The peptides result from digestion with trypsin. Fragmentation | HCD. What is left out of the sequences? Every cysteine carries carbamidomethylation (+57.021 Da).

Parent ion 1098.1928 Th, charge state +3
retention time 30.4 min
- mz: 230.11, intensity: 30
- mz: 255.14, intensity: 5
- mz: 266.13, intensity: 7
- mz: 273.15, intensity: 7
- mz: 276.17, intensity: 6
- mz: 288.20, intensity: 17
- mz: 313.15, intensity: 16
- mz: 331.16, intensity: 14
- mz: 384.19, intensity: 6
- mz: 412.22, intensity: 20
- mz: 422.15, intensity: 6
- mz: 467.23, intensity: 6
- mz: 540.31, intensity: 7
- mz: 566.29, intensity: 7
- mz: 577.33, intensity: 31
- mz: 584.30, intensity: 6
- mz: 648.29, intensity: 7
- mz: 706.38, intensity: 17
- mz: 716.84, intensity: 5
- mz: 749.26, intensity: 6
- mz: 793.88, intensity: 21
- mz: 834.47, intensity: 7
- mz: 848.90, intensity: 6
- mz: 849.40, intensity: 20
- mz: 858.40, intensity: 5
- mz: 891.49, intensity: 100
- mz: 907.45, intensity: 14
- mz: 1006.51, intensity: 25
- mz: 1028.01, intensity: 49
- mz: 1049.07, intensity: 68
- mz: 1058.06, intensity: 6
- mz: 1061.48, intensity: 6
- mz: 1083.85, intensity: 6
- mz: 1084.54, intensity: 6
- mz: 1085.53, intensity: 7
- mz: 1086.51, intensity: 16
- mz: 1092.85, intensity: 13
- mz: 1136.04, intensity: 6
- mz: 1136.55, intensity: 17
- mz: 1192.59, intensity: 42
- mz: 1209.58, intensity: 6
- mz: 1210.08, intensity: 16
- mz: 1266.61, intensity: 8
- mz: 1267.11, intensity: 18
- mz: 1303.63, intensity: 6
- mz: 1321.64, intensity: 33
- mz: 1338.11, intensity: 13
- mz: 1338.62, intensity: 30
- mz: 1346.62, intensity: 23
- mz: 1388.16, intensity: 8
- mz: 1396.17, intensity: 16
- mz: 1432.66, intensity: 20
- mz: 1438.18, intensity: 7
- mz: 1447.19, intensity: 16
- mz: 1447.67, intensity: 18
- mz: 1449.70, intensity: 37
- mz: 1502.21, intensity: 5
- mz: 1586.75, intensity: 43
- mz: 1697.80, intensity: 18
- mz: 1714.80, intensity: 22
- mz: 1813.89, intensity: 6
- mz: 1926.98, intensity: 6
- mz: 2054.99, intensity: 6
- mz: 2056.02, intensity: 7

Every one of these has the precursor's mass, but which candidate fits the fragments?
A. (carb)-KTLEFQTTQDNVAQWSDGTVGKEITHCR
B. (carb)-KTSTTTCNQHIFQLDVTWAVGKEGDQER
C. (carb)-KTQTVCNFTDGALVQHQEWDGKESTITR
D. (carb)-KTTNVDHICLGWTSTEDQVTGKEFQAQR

C - (carb)-KTQTVCNFTDGALVQHQEWDGKESTITR. Ion matches (b and y): 1 for A, 1 for B, 25 for C and 2 for D.

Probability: 0.99
Assigned peaks: y8 at 891.49; y18^2 at 1028.01; y13 at 1586.75; y10 at 1192.59; y12 at 1449.70; y11 at 1321.64; y5 at 577.33; internal TQ at 230.11; y9 at 1006.51; y23^2 at 1346.62; y14 at 1714.80; y13^2 at 793.88; y14-NH3^2 at 849.40; y12-NH3 at 1432.66; y22^2+i at 1267.11; y14-NH3 at 1697.80; y6 at 706.38; y24^2 at 1396.17; y21^2+i at 1210.08; internal TQT-H2O at 313.15; internal TQT at 331.16; y15^2 at 907.45; y23-NH3^2 at 1338.11; y22^2 at 1266.61; b2 at 273.15; internal QH at 266.13; y7 at 834.47; y25-NH3^2 at 1438.18; b11^2 at 648.29; y19^2 at 1085.53; y21^2 at 1209.58; y16 at 1926.98; y11-H2O at 1303.63; y15 at 1813.89; b5-NH3 at 584.30; b3-NH3 at 384.19; y14-H2O^2 at 848.90; y18 at 2054.99; y20^2 at 1136.04; internal CNF at 422.15; y2 at 276.17; y26-NH3^2 at 1502.21; b2-H2O at 255.14; y12-NH3^2 at 716.84